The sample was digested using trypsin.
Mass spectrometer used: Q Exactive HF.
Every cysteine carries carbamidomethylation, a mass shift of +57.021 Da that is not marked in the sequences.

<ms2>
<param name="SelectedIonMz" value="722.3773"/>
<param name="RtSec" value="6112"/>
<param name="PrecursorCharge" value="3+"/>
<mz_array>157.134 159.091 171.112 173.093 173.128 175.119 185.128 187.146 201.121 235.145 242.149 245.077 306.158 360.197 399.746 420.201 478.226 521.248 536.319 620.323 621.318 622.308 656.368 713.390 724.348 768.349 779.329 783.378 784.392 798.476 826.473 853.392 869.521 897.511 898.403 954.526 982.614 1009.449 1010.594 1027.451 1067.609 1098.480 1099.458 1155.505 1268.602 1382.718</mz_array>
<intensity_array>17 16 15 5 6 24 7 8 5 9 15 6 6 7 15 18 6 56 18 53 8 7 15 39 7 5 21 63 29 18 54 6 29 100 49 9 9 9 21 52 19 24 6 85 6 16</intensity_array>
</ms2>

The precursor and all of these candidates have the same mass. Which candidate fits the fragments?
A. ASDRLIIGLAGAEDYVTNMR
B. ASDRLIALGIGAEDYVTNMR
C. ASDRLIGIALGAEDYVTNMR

Choice C, ASDRLIGIALGAEDYVTNMR. Match counts for b and y ions: 15 for A, 16 for B and 18 for C.

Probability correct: 90%
Peak identities: internal IA-CO = 157.134, internal IG = 171.112, internal VT-CO = 173.128, y1 = 175.119, internal IA = 185.128, internal VT = 201.121, internal GIA = 242.149, internal ED = 245.077, y2 = 306.158, y3 = 420.201, internal YVTN = 478.226, y4 = 521.248, y5 = 620.323, b6 = 656.368, b7 = 713.390, y6 = 783.378, a8 = 798.476, b8 = 826.473, a9 = 869.521, b9 = 897.511, y7 = 898.403, b10 = 1010.594, y8 = 1027.451, b11 = 1067.609, y9 = 1098.480, y10 = 1155.505, y11 = 1268.602, b14 = 1382.718